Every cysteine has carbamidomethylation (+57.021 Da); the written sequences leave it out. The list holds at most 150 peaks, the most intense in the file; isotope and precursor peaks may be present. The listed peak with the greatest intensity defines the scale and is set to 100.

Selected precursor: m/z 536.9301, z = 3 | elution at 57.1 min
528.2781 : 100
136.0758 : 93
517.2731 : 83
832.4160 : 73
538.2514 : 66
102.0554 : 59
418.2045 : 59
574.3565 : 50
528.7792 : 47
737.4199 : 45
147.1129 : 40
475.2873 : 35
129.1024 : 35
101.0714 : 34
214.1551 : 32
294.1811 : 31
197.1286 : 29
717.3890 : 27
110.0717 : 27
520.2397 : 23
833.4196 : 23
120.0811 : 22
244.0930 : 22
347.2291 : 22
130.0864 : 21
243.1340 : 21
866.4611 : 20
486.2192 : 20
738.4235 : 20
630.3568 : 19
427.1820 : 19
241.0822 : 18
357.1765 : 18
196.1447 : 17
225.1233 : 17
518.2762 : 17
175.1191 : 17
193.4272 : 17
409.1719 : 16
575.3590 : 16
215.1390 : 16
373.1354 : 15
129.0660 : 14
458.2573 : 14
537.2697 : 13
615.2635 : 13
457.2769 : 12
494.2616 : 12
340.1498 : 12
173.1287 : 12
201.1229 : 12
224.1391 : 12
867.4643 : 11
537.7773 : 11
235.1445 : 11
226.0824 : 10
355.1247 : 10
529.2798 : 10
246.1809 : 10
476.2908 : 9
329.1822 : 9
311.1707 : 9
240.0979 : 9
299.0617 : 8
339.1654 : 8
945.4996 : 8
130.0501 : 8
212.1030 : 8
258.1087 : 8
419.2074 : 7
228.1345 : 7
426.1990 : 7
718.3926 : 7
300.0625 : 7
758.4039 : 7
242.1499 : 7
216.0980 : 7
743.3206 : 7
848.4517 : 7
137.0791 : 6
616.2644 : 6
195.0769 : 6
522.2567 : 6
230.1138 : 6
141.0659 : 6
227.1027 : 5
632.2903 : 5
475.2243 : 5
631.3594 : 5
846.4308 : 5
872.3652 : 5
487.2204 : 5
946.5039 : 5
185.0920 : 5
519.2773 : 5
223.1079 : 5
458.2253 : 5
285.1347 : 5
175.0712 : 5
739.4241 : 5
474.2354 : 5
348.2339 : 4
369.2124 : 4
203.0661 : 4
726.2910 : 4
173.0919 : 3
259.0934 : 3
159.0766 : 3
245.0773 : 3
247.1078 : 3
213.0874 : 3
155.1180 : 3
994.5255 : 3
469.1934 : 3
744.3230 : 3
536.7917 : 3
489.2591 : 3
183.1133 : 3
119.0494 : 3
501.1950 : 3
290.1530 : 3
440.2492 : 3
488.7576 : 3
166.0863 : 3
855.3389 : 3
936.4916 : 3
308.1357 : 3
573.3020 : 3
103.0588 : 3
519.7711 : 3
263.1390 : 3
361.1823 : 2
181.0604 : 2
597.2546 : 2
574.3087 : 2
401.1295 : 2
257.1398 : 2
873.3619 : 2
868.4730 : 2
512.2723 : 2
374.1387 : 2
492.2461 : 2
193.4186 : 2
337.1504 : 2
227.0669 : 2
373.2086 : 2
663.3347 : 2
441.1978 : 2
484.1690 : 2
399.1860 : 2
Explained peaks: 147.1129 y1, 246.1809 y2, 347.2291 y3, 475.2873 y4, 574.3565 y5, 737.4199 y6, 369.2124 y6++, 866.4611 y7, 994.5255 y8, 418.2045 y10+++, 243.1340 b2, 357.1765 b3, 486.2192 b4, 615.2635 b5, 743.3206 b6, 872.3652 b7, 129.1024 y1-H2O, 130.0864 y1-NH3, 457.2769 y4-H2O, 458.2573 y4-NH3, 848.4517 y7-H2O, 488.7576 y8-H2O++, 225.1233 b2-H2O, 339.1654 b3-H2O, 340.1498 b3-NH3, 469.1934 b4-NH3, 597.2546 b5-H2O, 726.2910 b6-NH3, 855.3389 b7-NH3, 215.1390 a2, 329.1822 a3, 458.2253 a4, 355.1247 int(ENE-H2O), 373.1354 int(ENE), 492.2461 int(YVQT), 501.1950 int(NEEQ), 520.2397 int(QEYV), 101.0714 Imm-Q, 102.0554 Imm-E, 136.0758 Imm-Y, 103.0588 Imm-E iso1, 137.0791 Imm-Y iso1, 348.2339 y3 iso1, 374.1387 int(ENE) iso1, 476.2908 y4 iso1, 487.2204 b4 iso1, 489.2591 y8-H2O++ iso1, 575.3590 y5 iso1, 616.2644 b5 iso1, 738.4235 y6 iso1, 739.4241 y6 iso2, 744.3230 b6 iso1, 867.4643 y7 iso1, 868.4730 y7 iso2, 873.3619 b7 iso1
Top candidate: IENEEQEYVQTVK 99%
Molecular formula: C69H109N17O27
Precursor mass error: +0.4 ppm
Explained intensity: 44%
Backbone bonds with an ion: 11 of 12
Protein's organism: Homo sapiens
Order not shown by the fragments: I1-E2

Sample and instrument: The sample was sourced from Homo sapiens. The sample: material: saliva; clinical group: healthy; fraction: 6. Fragmented using HCD.